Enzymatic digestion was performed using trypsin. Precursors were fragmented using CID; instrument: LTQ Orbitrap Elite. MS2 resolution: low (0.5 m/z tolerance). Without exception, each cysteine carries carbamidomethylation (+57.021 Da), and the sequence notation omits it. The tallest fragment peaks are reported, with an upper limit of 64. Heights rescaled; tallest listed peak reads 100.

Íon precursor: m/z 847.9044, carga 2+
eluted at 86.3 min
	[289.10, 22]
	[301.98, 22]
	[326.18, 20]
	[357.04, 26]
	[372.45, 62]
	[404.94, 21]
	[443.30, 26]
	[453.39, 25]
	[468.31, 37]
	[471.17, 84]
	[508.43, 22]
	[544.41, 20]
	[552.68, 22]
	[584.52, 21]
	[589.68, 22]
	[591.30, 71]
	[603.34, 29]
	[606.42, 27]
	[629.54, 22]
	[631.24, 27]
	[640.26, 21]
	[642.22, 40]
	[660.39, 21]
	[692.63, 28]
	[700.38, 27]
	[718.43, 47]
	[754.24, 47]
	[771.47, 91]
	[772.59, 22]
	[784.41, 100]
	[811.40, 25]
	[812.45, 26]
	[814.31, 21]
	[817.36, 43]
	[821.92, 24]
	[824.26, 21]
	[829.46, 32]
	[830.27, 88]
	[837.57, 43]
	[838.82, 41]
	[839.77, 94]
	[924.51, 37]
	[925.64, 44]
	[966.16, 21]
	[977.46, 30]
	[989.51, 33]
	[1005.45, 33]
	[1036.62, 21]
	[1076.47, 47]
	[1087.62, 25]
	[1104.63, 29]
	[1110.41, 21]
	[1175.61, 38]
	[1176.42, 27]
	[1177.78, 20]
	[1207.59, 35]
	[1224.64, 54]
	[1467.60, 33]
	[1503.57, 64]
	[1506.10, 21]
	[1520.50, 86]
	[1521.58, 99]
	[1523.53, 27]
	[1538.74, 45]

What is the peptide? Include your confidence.
RANENGESFVAMVDR (confidence 99%)

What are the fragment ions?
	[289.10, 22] [none]
	[301.98, 22] [none]
	[326.18, 20] [none]
	[357.04, 26] [none]
	[372.45, 62] [none]
	[404.94, 21] [none]
	[443.30, 26] [a4]
	[453.39, 25] [b4-H2O]
	[468.31, 37] [none]
	[471.17, 84] [b4]
	[508.43, 22] [none]
	[544.41, 20] [none]
	[552.68, 22] [none]
	[584.52, 21] [none]
	[589.68, 22] [none]
	[591.30, 71] [y5]
	[603.34, 29] [none]
	[606.42, 27] [none]
	[629.54, 22] [none]
	[631.24, 27] [none]
	[640.26, 21] [none]
	[642.22, 40] [b6]
	[660.39, 21] [none]
	[692.63, 28] [none]
	[700.38, 27] [none]
	[718.43, 47] [none]
	[754.24, 47] [none]
	[771.47, 91] [b7]
	[772.59, 22] [b7 13C]
	[784.41, 100] [none]
	[811.40, 25] [none]
	[812.45, 26] [none]
	[814.31, 21] [none]
	[817.36, 43] [none]
	[821.92, 24] [none]
	[824.26, 21] [none]
	[829.46, 32] [none]
	[830.27, 88] [none]
	[837.57, 43] [y7]
	[838.82, 41] [none]
	[839.77, 94] [parent-NH3(2+)]
	[924.51, 37] [y8]
	[925.64, 44] [none]
	[966.16, 21] [none]
	[977.46, 30] [a9]
	[989.51, 33] [none]
	[1005.45, 33] [b9]
	[1036.62, 21] [none]
	[1076.47, 47] [none]
	[1087.62, 25] [b10-NH3]
	[1104.63, 29] [b10]
	[1110.41, 21] [none]
	[1175.61, 38] [b11]
	[1176.42, 27] [b11 13C]
	[1177.78, 20] [none]
	[1207.59, 35] [none]
	[1224.64, 54] [y11]
	[1467.60, 33] [y13]
	[1503.57, 64] [none]
	[1506.10, 21] [none]
	[1520.50, 86] [none]
	[1521.58, 99] [none]
	[1523.53, 27] [none]
	[1538.74, 45] [y14]

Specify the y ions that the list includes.
y5, y7, y8, y11, y13 and y14.

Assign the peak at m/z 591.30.
At m/z 591.30 the ion is y5, which denotes the last 5 residues (AMVDR), charge 1+.

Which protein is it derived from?
Cysteine--tRNA ligase (cysS, P21888), residues 77 to 91.

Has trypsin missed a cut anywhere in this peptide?
1, C-terminal to R1.